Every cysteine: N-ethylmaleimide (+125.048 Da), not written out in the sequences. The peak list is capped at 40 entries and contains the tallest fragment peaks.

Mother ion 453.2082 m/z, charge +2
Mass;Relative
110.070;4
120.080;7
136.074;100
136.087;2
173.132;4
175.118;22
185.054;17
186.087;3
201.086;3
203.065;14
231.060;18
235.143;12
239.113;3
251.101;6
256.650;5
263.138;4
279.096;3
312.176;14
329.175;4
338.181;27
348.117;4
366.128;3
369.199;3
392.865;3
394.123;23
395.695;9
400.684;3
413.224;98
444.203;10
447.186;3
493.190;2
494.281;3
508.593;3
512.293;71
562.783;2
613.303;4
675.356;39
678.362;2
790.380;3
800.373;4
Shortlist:
#1 DDYVTHR (confidence 99%)
Mods: none | Matched intensity: 88% | Observed mass: 904.402 Da
Marked peaks: {"H immonium": 110.070, "Y immonium": 136.074, "y1": 175.118, "a2": 203.065, "b2": 231.060, "internal-YV-CO": 235.143, "internal-TH": 239.113, "internal-DY-CO": 251.101, "y4(2+)": 256.650, "internal-YV": 263.138, "internal-DY": 279.096, "y2": 312.176, "y5-H2O(2+)": 329.175, "y5(2+)": 338.181, "a3": 366.128, "b3": 394.123, "y6(2+)": 395.695, "y3": 413.224, "precursor-H2O(2+)": 444.203, "b4": 493.190, "y4-H2O": 494.281, "y4": 512.293, "y5": 675.356, "y6": 790.380}

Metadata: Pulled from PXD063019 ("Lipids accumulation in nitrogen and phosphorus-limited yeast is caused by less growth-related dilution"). Species in the dataset: Yarrowia lipolytica and Rhodotorula toruloides. Sample details: strain: IFO0880; material: cells; method: label-free data-dependent acquisition, Orbitrap Fusion Lumos. Enzyme used for proteolysis: trypsin. Precursors were fragmented using HCD.